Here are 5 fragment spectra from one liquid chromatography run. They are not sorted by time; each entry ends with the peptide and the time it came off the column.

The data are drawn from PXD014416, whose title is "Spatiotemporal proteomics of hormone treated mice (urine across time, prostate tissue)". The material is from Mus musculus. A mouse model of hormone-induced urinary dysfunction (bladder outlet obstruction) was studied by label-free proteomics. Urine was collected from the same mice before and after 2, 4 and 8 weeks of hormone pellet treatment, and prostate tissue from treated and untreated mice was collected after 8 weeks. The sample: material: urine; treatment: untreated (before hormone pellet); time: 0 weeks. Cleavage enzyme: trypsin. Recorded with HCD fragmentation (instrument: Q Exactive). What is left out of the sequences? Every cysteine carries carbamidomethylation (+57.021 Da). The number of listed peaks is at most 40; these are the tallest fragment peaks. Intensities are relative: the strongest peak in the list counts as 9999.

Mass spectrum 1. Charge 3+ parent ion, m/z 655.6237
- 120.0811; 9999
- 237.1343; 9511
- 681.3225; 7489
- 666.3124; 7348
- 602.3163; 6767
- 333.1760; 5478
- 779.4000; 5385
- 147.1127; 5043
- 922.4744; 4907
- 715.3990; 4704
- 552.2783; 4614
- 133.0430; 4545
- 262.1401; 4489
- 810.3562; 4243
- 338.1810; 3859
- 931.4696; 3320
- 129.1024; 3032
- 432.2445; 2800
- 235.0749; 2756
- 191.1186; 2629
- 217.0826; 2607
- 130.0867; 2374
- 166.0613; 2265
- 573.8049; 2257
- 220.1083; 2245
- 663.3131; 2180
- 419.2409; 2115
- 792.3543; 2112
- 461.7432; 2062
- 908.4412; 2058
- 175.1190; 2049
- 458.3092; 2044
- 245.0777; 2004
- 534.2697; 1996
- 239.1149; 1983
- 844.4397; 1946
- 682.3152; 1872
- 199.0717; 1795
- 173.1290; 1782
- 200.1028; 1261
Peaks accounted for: y1 = 147.1127 | y2 = 262.1401 | y3 = 333.1760 | y4 = 432.2445 | y6 = 666.3124 | y7 = 779.4000 | y8 = 908.4412 | b2 = 237.1343 | b3 = 338.1810 | b5 = 552.2783 | b6 = 681.3225 | b7 = 810.3562 | y1-H2O = 129.1024 | y1-NH3 = 130.0867 | y6-CH4SO = 602.3163 | y7-CH4SO = 715.3990 | y8-CH4SO = 844.4397 | y9-CH4SO = 931.4696 | b4-H2O = 419.2409 | b5-H2O = 534.2697 | b6-H2O = 663.3131 | b7-H2O = 792.3543 | SE-H2O internal = 199.0717 | SE internal = 217.0826 | SM[Oxidation] internal = 235.0749 | HT internal = 239.1149 | DE internal = 245.0777 | Imm-C(cam) = 133.0430
Candidate: VHTVDEECSELSM[Oxidation]VADK
Match probability: 99%
Alternative assignments: none close
RT (min): 47.2

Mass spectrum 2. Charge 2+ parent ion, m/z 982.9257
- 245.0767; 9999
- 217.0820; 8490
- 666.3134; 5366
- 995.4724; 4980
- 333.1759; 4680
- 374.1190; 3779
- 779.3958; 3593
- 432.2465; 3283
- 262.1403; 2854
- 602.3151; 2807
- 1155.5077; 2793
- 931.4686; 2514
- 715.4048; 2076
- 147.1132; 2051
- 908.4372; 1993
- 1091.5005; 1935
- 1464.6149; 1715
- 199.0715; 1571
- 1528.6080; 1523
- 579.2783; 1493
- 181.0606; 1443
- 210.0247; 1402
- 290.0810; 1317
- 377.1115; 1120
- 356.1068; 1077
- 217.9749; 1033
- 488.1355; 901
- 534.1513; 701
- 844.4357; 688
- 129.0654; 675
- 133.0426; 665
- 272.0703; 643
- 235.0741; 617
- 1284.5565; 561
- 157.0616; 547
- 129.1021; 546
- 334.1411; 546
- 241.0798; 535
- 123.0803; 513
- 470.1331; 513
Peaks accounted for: y1 = 147.1132 | y2 = 262.1403 | y3 = 333.1759 | y4 = 432.2465 | y5 = 579.2783 | y6 = 666.3134 | y7 = 779.3958 | y8 = 908.4372 | y9 = 995.4724 | y10 = 1155.5077 | y11 = 1284.5565 | y13 = 1528.6080 | y1-H2O = 129.1021 | y6-CH4SO = 602.3151 | y9-CH4SO = 931.4686 | y10-CH4SO = 1091.5005 | y13-CH4SO = 1464.6149 | SE-H2O internal = 199.0715 | SE internal = 217.0820 | SM[Oxidation] internal = 235.0741 | DE internal = 245.0767 | EC-H2O internal = 272.0703 | EC internal = 290.0810 | SM[Oxidation]V internal = 334.1411 | DEE-H2O internal = 356.1068 | DEE internal = 374.1190 | ECS internal = 377.1115 | DEEC internal = 534.1513 | Imm-C(cam) = 133.0426
Candidate: VHTVDEECSELSM[Oxidation]VADK
Match probability: 90%
Alternative assignments: none close
RT (min): 42.2

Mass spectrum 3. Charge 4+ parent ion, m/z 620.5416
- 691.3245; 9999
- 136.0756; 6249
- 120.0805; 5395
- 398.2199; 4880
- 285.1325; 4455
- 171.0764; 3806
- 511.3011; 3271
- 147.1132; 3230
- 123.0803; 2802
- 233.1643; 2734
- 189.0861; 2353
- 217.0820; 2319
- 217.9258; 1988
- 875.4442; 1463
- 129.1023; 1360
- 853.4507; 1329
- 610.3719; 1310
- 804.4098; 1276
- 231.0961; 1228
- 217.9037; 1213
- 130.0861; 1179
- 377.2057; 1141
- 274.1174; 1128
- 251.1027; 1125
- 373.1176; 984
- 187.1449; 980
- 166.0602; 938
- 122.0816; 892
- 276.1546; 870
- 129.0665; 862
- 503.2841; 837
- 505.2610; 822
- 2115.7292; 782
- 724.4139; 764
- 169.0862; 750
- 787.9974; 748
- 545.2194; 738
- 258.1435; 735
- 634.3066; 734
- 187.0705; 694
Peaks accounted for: y1 = 147.1132 | y2 = 276.1546 | y3 = 377.2057 | y4 = 505.2610 | y5 = 634.3066 | y6 = 691.3245 | y7 = 804.4098 | y8 = 875.4442 | b2 = 285.1325 | b3 = 398.2199 | b4 = 511.3011 | b5 = 610.3719 | b6 = 724.4139 | b7 = 853.4507 | y1-H2O = 129.1023 | y1-NH3 = 130.0861 | y2-H2O = 258.1435 | GE internal = 187.0705 | TE internal = 231.0961 | Imm-F = 120.0805
Candidate: FHLIVNEECTEMTAIGEQTEK
Match probability: 99%
Alternative assignments: none close
RT (min): 73.3

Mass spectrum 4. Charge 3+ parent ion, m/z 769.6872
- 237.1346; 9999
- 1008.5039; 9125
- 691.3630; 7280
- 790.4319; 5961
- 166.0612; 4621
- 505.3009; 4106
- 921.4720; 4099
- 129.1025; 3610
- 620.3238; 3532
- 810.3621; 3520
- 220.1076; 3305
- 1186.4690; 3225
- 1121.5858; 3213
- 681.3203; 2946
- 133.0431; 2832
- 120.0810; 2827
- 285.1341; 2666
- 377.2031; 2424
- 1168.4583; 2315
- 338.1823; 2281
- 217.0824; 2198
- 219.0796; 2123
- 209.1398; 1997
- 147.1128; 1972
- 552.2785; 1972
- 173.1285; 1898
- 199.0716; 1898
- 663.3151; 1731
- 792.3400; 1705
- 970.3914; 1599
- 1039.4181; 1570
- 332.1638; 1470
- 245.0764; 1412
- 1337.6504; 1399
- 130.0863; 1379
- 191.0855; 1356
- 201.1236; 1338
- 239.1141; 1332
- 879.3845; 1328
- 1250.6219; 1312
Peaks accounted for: y1 = 147.1128 | y3 = 377.2031 | y4 = 505.3009 | y5 = 620.3238 | y6 = 691.3630 | y7 = 790.4319 | y8 = 921.4720 | y9 = 1008.5039 | y10 = 1121.5858 | y11 = 1250.6219 | y12 = 1337.6504 | b2 = 237.1346 | b3 = 338.1823 | b5 = 552.2785 | b6 = 681.3203 | b7 = 810.3621 | b8 = 970.3914 | b10 = 1186.4690 | y1-H2O = 129.1025 | y1-NH3 = 130.0863 | b6-H2O = 663.3151 | b9-H2O = 1039.4181 | b10-H2O = 1168.4583 | a2 = 209.1398 | TV-CO internal = 173.1285 | SM-CO internal = 191.0855 | SE-H2O internal = 199.0716 | TV internal = 201.1236 | SE internal = 217.0824 | SM internal = 219.0796 | HT internal = 239.1141 | DE internal = 245.0764 | LSM internal = 332.1638 | Imm-C(cam) = 133.0431
Candidate: VHTVDEECSELSMVADKTEK
Match probability: 99%
Alternative assignments: none close
RT (min): 54.1

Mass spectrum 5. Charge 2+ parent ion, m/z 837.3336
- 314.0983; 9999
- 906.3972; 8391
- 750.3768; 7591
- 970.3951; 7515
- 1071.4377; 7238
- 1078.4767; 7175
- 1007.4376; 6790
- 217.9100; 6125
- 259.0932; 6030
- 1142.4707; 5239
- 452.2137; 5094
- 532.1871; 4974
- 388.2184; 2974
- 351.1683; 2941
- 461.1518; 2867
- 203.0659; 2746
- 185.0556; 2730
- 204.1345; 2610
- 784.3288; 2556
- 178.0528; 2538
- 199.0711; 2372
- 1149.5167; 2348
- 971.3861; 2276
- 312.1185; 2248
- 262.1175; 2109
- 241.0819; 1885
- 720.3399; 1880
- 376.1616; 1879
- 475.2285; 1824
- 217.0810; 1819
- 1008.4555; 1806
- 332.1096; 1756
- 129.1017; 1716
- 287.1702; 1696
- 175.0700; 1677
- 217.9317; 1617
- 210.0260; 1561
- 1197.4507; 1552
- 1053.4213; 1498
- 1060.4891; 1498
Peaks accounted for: y2 = 204.1345 | y3 = 351.1683 | y4 = 452.2137 | y7 = 784.3288 | y9 = 970.3951 | y10 = 1071.4377 | y11 = 1142.4707 | b2 = 203.0659 | b3 = 332.1096 | b4 = 461.1518 | b5 = 532.1871 | y1-H2O = 129.1017 | y3-CH4SO = 287.1702 | y4-CH4SO = 388.2184 | y9-CH4SO = 906.3972 | y10-CH4SO = 1007.4376 | y10-H2O = 1053.4213 | y11-CH4SO = 1078.4767 | y12-CH4SO = 1149.5167 | b2-H2O = 185.0556 | b3-H2O = 314.0983 | a2 = 175.0700 | SE-H2O internal = 199.0711 | SE internal = 217.0810 | EE-H2O internal = 241.0819 | EE internal = 259.0932
Candidate: DSEEAATGECTATM[Oxidation]GK
Match probability: 99%
Alternative assignments: none close
RT (min): 19.2